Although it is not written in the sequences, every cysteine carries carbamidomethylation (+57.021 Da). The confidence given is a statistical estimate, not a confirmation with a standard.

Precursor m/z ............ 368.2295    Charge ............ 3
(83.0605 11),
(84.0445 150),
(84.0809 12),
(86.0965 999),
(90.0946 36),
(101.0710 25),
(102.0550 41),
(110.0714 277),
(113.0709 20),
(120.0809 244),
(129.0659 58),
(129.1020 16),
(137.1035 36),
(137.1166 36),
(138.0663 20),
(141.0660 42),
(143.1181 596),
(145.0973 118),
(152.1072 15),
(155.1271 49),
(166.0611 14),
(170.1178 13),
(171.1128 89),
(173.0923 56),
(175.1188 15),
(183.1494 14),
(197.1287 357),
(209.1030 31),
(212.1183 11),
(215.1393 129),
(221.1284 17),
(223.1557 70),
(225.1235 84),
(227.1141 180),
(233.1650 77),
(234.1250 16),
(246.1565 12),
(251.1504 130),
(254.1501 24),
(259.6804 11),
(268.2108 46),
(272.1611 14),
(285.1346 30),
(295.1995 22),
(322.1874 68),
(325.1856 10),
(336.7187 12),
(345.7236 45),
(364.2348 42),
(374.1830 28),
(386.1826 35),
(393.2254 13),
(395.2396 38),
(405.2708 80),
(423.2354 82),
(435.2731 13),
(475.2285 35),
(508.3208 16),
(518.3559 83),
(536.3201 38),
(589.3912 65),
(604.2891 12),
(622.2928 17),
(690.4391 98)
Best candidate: ELGITALHIK(+8.01)
Confidence in the match: medium
Other candidates: none in contention
Annotated peaks:
imm E-H2O 84.04
imm L/I 86.10
a1 102.06
imm H 110.07
y1-H2O 137.12
int(LG-CO) 143.12
int(TA-CO) 145.10
y1 155.13
int(LG) 171.11
int(TA) 173.09
a2 215.14
int(LH-CO) 223.16
b2-H2O 225.12
int(LH) 251.15
y4^2+ 259.68
y2 268.21
a3 272.16
y5^2+ 295.20
int(ALH) 322.19
y6-H2O^2+ 336.72
y6^2+ 345.72
int(LHI) 364.23
y3 405.27
int(TALH) 423.24
int(ALHI) 435.27
y4 518.36
y5 589.39
y6 690.44

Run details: The analysed material came from Homo sapiens. Sample conditions: strain: HEK293; material: cells; extract: streptavidin pulldown; silac mix: light naive cells vs heavy SBP-tagged eIF4A1-expressing cells. The digesting enzyme was trypsin. These spectra were measured on Q Exactive.